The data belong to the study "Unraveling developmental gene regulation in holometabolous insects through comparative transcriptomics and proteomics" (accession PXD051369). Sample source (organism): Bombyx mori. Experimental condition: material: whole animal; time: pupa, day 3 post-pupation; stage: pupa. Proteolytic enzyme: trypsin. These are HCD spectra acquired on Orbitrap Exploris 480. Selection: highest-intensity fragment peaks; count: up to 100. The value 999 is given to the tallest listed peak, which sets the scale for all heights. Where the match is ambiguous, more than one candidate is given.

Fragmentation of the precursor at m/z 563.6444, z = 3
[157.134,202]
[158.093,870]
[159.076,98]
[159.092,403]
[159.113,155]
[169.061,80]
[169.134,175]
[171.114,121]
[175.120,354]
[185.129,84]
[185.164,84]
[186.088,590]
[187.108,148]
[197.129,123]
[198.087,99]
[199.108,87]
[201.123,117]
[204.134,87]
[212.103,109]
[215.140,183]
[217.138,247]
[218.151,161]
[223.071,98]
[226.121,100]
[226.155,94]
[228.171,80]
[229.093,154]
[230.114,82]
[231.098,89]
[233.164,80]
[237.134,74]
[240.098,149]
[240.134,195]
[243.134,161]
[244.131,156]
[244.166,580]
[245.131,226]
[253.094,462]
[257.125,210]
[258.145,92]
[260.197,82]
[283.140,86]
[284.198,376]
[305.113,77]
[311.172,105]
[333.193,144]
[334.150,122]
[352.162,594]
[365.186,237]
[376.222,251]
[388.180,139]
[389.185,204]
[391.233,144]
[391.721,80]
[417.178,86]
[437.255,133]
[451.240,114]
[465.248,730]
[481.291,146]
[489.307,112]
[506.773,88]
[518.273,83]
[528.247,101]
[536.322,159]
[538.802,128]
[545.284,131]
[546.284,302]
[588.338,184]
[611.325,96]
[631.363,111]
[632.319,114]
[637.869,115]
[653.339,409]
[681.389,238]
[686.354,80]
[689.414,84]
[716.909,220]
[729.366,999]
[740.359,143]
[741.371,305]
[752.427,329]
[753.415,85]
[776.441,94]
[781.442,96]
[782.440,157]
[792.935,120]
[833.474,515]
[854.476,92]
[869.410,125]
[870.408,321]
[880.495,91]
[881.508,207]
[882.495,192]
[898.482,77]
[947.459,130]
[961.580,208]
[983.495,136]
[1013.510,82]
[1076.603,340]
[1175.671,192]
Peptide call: NAAASVVDKGSSLIGTAK
Estimated probability: 99%
Modified residues: none
Molecular formula: C71H125N21O26
Theoretical neutral mass: 1687.9105 Da
Precursor error: +0.5 ppm
Measured neutral mass: 1687.911 Da
Fragment annotation: 158.093 -> a2, 186.088 -> b2, 833.474 -> y9, 284.198 -> internal LIG, 1076.603 -> y11, 752.427 -> y16(2+), 376.222 -> y4, 681.389 -> y14(2+), 716.909 -> y15(2+), 257.125 -> b3, 961.580 -> y10, 240.134 -> internal ASV-H2O, 1175.671 -> y12, 588.338 -> y12(2+), 218.151 -> y2, 240.098 -> b3-NH3, 481.291 -> y10(2+), 983.495 -> b11-NH3, 538.802 -> y11(2+), 201.123 -> y2-NH3, 637.869 -> y13(2+), 489.307 -> y5, 212.103 -> internal AAS-H2O, 258.145 -> internal ASV, 689.414 -> y7, 230.114 -> internal AAS, 169.061 -> b2-NH3